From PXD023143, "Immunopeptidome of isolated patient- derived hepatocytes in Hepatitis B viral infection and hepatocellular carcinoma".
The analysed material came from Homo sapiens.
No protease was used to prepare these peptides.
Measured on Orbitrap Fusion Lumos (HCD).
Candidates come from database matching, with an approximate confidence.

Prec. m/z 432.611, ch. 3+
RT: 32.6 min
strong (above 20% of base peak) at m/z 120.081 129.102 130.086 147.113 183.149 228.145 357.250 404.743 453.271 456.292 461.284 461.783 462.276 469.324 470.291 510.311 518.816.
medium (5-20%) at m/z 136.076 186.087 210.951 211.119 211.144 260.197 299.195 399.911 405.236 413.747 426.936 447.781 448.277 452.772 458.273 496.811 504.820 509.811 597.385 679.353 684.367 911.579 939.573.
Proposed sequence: ARLKQQTIPLK (99%)
Modified residues: none
Calculated monoisotopic mass: 1294.8085 Da
Intensity explained: 70%
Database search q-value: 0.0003
Source protein: HAUS augmin-like complex subunit 1 (HAUS1, Q96CS2)
Location: 225-235
Organism: Homo sapiens
Measured neutral mass: 1294.811 Da
Order taken from the database: A1-R2, L3-K4, Q6-T7
Ion assignments:
147.113 y(1)
260.197 y(2)
357.250 y(3)
228.145 b(2)
469.324 b(4)
597.385 b(5)
299.195 b(5)²⁺
413.747 b(7)²⁺
939.573 b(8)
470.291 b(8)²⁺
518.816 b(9)²⁺
129.102 y(1)-H2O
130.086 y(1)-NH3
211.119 b(2)-NH3
404.743 b(7)-H2O²⁺
405.236 b(7)-NH3²⁺
461.284 b(8)-H2O²⁺
509.811 b(9)-H2O²⁺
911.579 a(8)
426.936 parent-NH3³⁺
183.149 int. IP-CO
211.144 int. IP
461.783 b(8)-H2O²⁺ iso1
510.311 b(9)-H2O²⁺ iso1